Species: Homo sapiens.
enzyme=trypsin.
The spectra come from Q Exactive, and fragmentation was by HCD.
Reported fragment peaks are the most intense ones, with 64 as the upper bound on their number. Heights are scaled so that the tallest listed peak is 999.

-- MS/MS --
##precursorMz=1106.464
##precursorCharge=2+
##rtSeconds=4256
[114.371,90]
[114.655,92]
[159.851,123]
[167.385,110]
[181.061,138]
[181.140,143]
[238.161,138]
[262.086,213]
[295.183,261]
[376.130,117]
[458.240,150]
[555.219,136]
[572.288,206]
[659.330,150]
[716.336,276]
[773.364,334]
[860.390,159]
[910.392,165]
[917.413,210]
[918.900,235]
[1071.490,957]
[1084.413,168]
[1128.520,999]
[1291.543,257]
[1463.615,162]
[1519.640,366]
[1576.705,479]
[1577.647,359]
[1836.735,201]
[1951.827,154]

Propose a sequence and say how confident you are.
NM[+15.9949]GGPYGGGNYGPGGSGGSGGYGGR[+6.0201]
Estimated confidence: very strong, 99%
Lower-ranked matches: -

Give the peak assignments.
181.140 y1; 238.161 y2; 262.086 b2; 295.183 y3; 376.130 b4; 458.240 y4; 572.288 y6; 659.330 y7; 716.336 y8; 773.364 y9; 860.390 y10; 910.392 y21-NH3++; 917.413 y11; 918.900 y21++; 1071.490 y13; 1084.413 b11; 1128.520 y14; 1519.640 y18; 1576.705 y19

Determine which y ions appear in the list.
y1, y2, y3, y4, y6, y7, y8, y9, y10, y11, y13, y14, y18, y19 and y21.